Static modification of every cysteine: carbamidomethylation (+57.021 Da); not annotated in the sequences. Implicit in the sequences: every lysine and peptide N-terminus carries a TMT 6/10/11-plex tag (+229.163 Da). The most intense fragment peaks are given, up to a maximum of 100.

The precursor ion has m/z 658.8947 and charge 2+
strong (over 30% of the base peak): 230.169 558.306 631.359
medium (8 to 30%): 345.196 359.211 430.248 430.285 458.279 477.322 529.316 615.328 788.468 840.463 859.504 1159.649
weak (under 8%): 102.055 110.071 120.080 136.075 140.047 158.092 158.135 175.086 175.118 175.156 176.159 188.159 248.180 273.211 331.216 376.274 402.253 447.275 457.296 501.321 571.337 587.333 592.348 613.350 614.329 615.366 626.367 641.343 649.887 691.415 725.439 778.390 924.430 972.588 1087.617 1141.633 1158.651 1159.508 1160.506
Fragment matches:
* 376.274 = y1
* 477.322 = y2
* 592.348 = y3
* 691.415 = y4
* 788.468 = y5
* 859.504 = y6
* 972.588 = y7
* 345.196 = b1
* 458.279 = b2
* 529.316 = b3
* 626.367 = b4
* 725.439 = b5
* 840.463 = b6
* 430.285 = a2
* 501.321 = a3
* 649.887 = p-18^2
* 230.169 = intact tag
Best hit: DIAPVDTK, 0.99
Mods: only the fixed ones
Chemical formula: C53[13C]8H103N11[15N]2O18
Calculated monoisotopic mass: 1315.7753 Da
Precursor error: -0.4 ppm
Share of listed intensity explained: 40%
Bond coverage: 7 of 7
Taxon: Nematostella vectensis
Order not shown by the fragments: none

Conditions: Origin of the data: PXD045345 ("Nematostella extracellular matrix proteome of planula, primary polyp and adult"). The sample was prepared from Nematostella vectensis. The sample: material: decellularized mesoglea (extracellular matrix). The peptides result from digestion with trypsin. Analysis was carried out on Q Exactive.